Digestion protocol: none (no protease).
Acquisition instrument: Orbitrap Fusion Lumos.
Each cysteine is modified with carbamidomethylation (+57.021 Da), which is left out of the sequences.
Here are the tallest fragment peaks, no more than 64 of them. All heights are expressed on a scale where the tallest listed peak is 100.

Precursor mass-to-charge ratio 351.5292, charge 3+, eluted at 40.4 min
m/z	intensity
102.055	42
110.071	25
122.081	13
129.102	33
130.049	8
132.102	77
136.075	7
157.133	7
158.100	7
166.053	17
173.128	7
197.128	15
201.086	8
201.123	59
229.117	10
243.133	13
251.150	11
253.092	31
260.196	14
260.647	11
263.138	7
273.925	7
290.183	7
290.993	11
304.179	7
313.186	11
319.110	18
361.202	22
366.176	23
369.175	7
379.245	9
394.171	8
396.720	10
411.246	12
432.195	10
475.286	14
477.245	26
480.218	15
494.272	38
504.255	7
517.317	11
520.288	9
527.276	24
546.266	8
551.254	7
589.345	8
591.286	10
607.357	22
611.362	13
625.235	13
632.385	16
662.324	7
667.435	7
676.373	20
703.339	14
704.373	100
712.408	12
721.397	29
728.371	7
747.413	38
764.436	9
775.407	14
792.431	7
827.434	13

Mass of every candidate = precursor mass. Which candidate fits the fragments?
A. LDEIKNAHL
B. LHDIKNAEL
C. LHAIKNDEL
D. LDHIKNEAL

The answer is LHDIKNAEL, option B.

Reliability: high
Could also be: LHDKINAEL [very low]
Identified fragments (first sequence): immonium E (102.055), immonium H (110.071), y1 (132.102), y2-H2O (243.133), b2 (251.150), b5++ (304.179), b6++ (361.202), b3 (366.176), b7++ (396.720), int HDIK (494.272), b5-H2O (589.345), b5 (607.357), b6-NH3 (704.373), b6 (721.397), a7 (764.436), b7-NH3 (775.407), b7 (792.431)